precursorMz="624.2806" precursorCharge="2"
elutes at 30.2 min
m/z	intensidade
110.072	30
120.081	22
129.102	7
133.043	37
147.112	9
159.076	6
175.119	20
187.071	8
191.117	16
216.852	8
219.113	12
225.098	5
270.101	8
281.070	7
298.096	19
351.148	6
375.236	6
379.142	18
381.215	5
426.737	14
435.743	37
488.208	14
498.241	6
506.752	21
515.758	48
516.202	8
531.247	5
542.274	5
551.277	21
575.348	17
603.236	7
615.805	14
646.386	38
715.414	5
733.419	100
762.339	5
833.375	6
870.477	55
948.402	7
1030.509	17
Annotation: 147.112 is y1 +K | 381.215 is y3 +SF | 762.339 is y6 +HED | 833.375 is y7 +A | 948.402 is y8 +D | 531.247 is y9++ +I | 187.071 is b2 +GE | 129.102 is y1-H2O | 159.076 is a2 | 110.072 is Imm-H | 120.081 is Imm-F
First choice: GEIDAHEDSFK (probable, 90%)
PTMs: none
Elemental formula: C53H78N14O21
Monoisotopic mass: 1246.5466 Da
Error: +0.0 ppm
Protein: Spectrin alpha chain, non-erythrocytic 1 (Sptan1, P16546)
Residues: 408-418
Precursor neutral mass: 1246.547 Da
Stretches of unproven order: G1-E2, H6-D8, S9-F10
Likely co-fragmented peptide: FAC(+57.02)HSASLTVR (2+), giving 175.119 is y1 | 219.113 is b2 | 375.236 is y3 | 379.142 is b3 | 516.202 is b4 | 575.348 is y5 | 603.236 is b5 | 646.386 is y6 | 733.419 is y7 | 870.477 is y8 | 1030.509 is y9

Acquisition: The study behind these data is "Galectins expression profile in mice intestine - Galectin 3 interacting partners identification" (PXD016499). Species of origin: Mus musculus. Protease: trypsin. Fragmented by HCD.